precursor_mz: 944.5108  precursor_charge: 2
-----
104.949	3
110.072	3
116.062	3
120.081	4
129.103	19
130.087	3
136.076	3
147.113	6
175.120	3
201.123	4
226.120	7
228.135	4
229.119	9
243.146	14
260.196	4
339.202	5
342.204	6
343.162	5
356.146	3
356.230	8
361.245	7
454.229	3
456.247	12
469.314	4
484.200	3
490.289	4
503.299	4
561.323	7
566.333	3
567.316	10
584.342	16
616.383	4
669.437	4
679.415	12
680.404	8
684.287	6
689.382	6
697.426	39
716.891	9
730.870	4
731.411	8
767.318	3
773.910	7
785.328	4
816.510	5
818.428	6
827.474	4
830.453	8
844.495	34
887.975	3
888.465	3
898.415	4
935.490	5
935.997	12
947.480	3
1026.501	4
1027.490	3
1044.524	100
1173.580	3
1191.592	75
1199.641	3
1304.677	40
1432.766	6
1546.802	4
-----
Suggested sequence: IDINKLFPEEQAETLK
Conf.: weak
Alternative assignments: IDINKLFPEEQAETIK - weak
The sequence fits with Ile and with Leu.
Annotated peaks for the leading candidate: {"120.081": "imm. F", "129.103": "y_1-H2O", "130.087": "y_1-NH3", "147.113": "y_1", "201.123": "a_2", "228.135": "internal IN", "229.119": "b_2", "243.146": "internal NK", "260.196": "y_2", "342.204": "b_3", "343.162": "internal DIN", "356.146": "internal PEE", "356.230": "internal INK", "361.245": "y_3", "456.247": "b_4", "469.314": "internal INKL", "490.289": "y_4", "503.299": "internal NKLF", "561.323": "y_5", "566.333": "b_5-H2O", "567.316": "b_5-NH3", "584.342": "b_5", "679.415": "b_6-H2O", "680.404": "b_6-NH3", "684.287": "internal PEEQAE", "689.382": "y_6", "697.426": "b_6", "716.891": "y_12++", "773.910": "y_13++", "818.428": "y_7", "827.474": "b_7-NH3", "830.453": "y_14++", "844.495": "b_7", "887.975": "y_15++", "935.997": "precursor-NH3++", "947.480": "y_8", "1027.490": "y_9-NH3", "1044.524": "y_9", "1173.580": "y_10-H2O", "1191.592": "y_10", "1199.641": "b_10", "1304.677": "y_11", "1432.766": "y_12", "1546.802": "y_13"}

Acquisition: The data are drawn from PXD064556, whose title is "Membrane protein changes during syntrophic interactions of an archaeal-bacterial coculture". Species listed for the study: Nitratidesulfovibrio vulgaris str. Hildenborough and Methanococcus maripaludis S2. Recorded for this sample: treatment: monoculture; material: whole cells; medium: CCMA medium, anaerobic, 37 °C; time: stationary phase. The sample was digested using trypsin. Fragment spectra were generated by HCD and measured on Orbitrap Exploris 480.